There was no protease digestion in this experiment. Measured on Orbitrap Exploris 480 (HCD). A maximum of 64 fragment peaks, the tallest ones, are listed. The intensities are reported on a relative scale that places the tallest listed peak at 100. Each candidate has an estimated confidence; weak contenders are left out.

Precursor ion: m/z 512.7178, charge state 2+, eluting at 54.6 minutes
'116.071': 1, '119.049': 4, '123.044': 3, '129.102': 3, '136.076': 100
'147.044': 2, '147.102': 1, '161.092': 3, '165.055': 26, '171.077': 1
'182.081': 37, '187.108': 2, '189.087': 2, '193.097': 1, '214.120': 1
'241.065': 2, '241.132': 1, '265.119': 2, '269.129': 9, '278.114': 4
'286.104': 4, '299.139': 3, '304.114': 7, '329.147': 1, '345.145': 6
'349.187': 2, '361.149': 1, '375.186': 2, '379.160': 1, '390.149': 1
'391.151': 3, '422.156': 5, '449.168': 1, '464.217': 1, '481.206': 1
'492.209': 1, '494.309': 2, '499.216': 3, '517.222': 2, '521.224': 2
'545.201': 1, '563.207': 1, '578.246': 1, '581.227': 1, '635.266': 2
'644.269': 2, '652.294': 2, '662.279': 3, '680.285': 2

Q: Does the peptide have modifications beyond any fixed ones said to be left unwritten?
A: No modification to report.

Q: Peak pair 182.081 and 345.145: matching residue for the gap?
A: With a residue mass of 163.063, tyrosine (Y) matches the gap of 163.064.

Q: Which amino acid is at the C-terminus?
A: Tyrosine (Y)

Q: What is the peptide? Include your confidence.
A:
#1 TSDVGGYYY: 0.99

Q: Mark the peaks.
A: 182.081 is y1; 345.145 is y2; 189.087 is b2; 304.114 is b3; 517.222 is b6; 680.285 is b7; 171.077 is b2-H2O; 286.104 is b3-H2O; 499.216 is b6-H2O; 662.279 is b7-H2O; 161.092 is a2; 652.294 is a7; 214.120 is internal VGG; 278.114 is internal GGY; 329.147 is internal DVGG; 136.076 is Y immonium

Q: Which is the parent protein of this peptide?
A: Microtubule-associated protein 1B (MAP1B, P46821), residues 1898 to 1906.

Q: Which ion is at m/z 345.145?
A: The signal at m/z 345.145 is annotated y2: the last 2 residues (YY), charge 1+.

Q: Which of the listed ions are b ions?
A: b2, b3, b6 and b7.